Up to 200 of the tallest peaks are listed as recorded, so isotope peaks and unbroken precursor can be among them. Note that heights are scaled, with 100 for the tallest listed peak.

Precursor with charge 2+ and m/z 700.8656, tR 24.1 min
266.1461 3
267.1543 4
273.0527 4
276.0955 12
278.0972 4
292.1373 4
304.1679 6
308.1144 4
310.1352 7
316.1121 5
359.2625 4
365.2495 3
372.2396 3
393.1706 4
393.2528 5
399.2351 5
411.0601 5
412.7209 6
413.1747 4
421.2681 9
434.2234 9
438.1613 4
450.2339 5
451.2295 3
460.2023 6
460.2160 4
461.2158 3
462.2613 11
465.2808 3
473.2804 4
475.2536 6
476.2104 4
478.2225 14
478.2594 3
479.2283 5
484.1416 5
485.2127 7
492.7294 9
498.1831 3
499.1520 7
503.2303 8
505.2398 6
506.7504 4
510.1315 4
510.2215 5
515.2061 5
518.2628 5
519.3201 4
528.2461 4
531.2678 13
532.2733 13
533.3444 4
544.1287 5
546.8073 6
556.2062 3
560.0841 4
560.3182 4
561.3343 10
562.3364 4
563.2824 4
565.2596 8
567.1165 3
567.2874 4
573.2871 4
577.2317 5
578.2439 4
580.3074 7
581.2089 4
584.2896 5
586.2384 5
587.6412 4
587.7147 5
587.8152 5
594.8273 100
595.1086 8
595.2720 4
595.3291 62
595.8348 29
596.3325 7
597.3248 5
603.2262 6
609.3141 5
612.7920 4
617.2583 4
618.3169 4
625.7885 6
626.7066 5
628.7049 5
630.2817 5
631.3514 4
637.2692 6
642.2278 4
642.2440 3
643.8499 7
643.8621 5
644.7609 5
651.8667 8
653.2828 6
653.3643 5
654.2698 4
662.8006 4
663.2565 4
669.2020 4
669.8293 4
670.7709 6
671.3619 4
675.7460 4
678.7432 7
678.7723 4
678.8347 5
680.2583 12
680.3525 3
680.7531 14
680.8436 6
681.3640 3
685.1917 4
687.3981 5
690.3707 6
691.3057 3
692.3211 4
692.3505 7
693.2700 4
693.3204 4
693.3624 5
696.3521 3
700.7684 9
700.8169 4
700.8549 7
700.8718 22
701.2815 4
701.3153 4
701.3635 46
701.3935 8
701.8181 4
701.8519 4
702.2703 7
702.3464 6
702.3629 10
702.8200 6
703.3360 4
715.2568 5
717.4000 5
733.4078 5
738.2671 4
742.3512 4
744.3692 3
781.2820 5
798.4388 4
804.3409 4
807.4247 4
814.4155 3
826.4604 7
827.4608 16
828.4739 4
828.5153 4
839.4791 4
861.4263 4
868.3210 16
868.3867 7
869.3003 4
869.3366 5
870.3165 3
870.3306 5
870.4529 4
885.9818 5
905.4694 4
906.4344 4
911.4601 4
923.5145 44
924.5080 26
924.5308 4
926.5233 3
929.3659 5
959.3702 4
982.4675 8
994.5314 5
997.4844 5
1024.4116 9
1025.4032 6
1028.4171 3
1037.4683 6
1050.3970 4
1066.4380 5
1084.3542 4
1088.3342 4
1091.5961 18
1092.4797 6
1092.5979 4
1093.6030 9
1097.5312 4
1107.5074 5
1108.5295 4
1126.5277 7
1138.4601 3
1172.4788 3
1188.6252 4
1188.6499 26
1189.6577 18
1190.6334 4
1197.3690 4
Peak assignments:
* 434.22 = y4+
* 531.27 = y5+
* 826.46 = y8+
* 923.51 = y9+
* 462.26 = y9++
* 994.53 = y10+
* 1091.60 = y11+
* 1188.65 = y12+
* 594.83 = y12++
* 310.14 = b3+
* 478.22 = b5+
* 870.45 = b9+
* 460.22 = b5-H2O+
* 692.35 = p-NH3++
* 700.87 = p++
* 266.15 = PPA internal
* 561.33 = PAPPVV internal
* 479.23 = b5+ 13C
* 562.34 = PAPPVV internal 13C
* 595.33 = y12++ 13C
* 595.83 = y12++ 13C2
* 596.33 = y12++ 13C3
* 1092.60 = y11+ 13C
* 1189.66 = y12+ 13C
Top candidate: DPPPAPPVVPASEK [0.90]
Modifications: none
Formula: C64H101N15O20
Calculated monoisotopic mass: 1399.7347 Da
Backbone bonds with an ion: 7 of 13
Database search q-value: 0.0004
Observed mass: 1399.717 Da
Stretches of unproven order: D1-P2, P7-V9, A11-K14

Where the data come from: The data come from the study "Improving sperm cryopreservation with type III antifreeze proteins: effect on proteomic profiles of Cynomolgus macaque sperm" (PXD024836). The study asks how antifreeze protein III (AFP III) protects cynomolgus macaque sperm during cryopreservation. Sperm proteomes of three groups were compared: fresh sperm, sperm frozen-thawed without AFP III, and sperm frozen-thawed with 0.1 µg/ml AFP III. The sample: organism: Macaca fascicularis; material: sperm. Digestion protease: trypsin. Data acquired on timsTOF Pro.